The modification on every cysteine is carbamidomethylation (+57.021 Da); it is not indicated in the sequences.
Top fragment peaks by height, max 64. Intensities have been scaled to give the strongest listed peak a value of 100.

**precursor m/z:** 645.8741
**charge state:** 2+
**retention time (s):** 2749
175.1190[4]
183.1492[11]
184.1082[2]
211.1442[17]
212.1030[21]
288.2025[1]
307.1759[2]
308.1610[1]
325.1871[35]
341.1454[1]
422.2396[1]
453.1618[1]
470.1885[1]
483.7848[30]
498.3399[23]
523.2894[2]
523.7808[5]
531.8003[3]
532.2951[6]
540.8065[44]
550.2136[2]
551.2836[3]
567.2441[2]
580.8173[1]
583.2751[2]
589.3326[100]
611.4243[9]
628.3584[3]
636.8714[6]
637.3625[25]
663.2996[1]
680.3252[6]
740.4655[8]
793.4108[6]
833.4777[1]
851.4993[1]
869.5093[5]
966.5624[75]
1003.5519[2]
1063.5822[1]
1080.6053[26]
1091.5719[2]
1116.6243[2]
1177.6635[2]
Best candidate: LPNPEEIPILR, 0.99
PTMs: none; Molecular formula: C59H99N15O17; Error: -0.5 ppm; Share of listed intensity explained: 97%; Backbone bonds with an ion: 9 of 10; Neutral mass: 1289.734 Da; Order not shown by the fragments: P8-I9
Labelled peaks: 175.1190 -> y1+ | 183.1492 -> a2+ | 184.1082 -> int(PN-CO) | 211.1442 -> b2+ | 212.1030 -> int(PN) | 288.2025 -> y2+ | 307.1759 -> b3-H2O+ | 308.1610 -> b3-NH3+ | 325.1871 -> b3+ | 341.1454 -> int(NPE) | 422.2396 -> b4+ | 470.1885 -> int(NPEE) | 483.7848 -> y8++ | 498.3399 -> y4+ | 523.2894 -> a5+ | 531.8003 -> y9-H2O++ | 532.2951 -> y9-NH3++ | 540.8065 -> y9++ | 551.2836 -> b5+ | 567.2441 -> int(PNPEE) | 580.8173 -> y10-NH3++ | 589.3326 -> y10++ | 611.4243 -> y5+ | 636.8714 -> p-H2O++ | 637.3625 -> p-NH3++ | 663.2996 -> b6-NH3+ | 680.3252 -> b6+ | 740.4655 -> y6+ | 793.4108 -> b7+ | 851.4993 -> y7-H2O+ | 869.5093 -> y7+ | 966.5624 -> y8+ | 1003.5519 -> b9+ | 1063.5822 -> y9-NH3+ | 1080.6053 -> y9+ | 1116.6243 -> b10+ | 1177.6635 -> y10+

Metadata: Sample conditions: run type: standard. Ions fragmented via HCD. These are synthetic peptides, not a digest.